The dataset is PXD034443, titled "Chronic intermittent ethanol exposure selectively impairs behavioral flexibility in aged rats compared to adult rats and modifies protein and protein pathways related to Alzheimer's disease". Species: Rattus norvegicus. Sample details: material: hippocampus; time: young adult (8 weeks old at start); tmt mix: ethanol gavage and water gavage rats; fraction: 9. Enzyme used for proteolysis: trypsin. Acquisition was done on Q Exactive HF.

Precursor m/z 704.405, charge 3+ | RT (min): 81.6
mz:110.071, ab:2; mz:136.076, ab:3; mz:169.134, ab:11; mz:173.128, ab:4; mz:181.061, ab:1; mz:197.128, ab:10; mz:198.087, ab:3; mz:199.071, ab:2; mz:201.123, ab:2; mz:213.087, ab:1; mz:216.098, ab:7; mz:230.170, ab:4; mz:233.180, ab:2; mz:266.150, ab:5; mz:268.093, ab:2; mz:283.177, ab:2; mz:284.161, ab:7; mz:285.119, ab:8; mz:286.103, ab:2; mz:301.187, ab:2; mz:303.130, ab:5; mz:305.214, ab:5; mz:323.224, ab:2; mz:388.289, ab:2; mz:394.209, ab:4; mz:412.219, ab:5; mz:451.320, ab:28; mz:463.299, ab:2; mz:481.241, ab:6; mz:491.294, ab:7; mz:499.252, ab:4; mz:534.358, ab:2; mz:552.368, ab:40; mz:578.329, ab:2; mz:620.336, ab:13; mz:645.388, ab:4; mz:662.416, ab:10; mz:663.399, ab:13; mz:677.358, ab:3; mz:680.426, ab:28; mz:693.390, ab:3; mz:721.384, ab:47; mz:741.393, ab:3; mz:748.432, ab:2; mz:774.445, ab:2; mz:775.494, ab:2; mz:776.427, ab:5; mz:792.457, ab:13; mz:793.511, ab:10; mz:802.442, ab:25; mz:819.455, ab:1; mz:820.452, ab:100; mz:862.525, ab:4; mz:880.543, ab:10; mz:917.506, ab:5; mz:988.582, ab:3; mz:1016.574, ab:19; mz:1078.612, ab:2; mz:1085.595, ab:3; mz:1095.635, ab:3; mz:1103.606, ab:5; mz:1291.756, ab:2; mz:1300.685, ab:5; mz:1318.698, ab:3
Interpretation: [TMTpro]-WETVPVSQSLQTK[TMTpro] (confident)
Monoisotopic mass: 2110.1920 Da | Explained intensity: 89% | Residues whose order the peaks leave open: none
Peak identities: 169.13 (internal VP-CO); 173.13 (internal TV-CO); 197.13 (internal VP); 198.09 (internal SQ-H2O); 201.12 (internal TV); 216.10 (internal SQ); 266.15 (internal PVS-H2O); 284.16 (internal PVS); 285.12 (internal SQS-H2O); 303.13 (internal SQS); 305.21 (whole tag); 412.22 (internal PVSQ); 451.32 (y1); 463.30 (a1); 491.29 (b1); 499.25 (internal PVSQS); 534.36 (y2-H2O); 552.37 (y2); 620.34 (b2); 662.42 (y3-H2O); 663.40 (y3-NH3); 680.43 (y3); 693.39 (a3); 721.38 (b3); 775.49 (y4-H2O); 792.46 (a4); 793.51 (y4); 802.44 (b4-H2O); 820.45 (b4); 862.53 (y5-H2O); 880.54 (y5); 917.51 (b5); 988.58 (a6); 1016.57 (b6); 1078.61 (y7-NH3); 1085.60 (b7-H2O); 1095.64 (y7); 1103.61 (b7); 1291.76 (y9); 1300.69 (b9-H2O); 1318.70 (b9)